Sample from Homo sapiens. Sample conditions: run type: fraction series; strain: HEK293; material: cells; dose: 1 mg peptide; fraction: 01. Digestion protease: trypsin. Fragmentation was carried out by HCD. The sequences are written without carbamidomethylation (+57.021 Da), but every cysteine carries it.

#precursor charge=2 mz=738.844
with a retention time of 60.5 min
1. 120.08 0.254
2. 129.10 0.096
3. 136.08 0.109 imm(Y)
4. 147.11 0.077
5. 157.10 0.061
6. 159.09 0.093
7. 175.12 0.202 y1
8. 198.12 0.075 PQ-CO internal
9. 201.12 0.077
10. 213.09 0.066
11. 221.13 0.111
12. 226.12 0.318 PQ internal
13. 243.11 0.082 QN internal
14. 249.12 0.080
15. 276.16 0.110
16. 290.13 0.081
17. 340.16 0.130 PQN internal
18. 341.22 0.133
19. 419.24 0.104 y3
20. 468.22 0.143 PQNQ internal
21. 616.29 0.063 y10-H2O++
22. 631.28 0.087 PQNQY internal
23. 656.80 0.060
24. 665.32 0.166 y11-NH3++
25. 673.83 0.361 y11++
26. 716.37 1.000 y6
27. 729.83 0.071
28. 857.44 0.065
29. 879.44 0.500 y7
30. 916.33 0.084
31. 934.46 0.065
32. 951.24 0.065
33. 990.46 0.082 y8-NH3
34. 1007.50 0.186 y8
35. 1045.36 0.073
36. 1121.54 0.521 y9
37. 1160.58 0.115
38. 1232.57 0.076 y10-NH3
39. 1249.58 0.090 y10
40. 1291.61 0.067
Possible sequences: {"(+43.01)-SPQNQYPAELMR": "99%"}
Elemental formula: C62H97N19O21S
Cleavages seen: 8 of 11
Taxon: Homo sapiens
Observed mass: 1475.673 Da
Order not shown by the fragments: P7-E9, L10-M11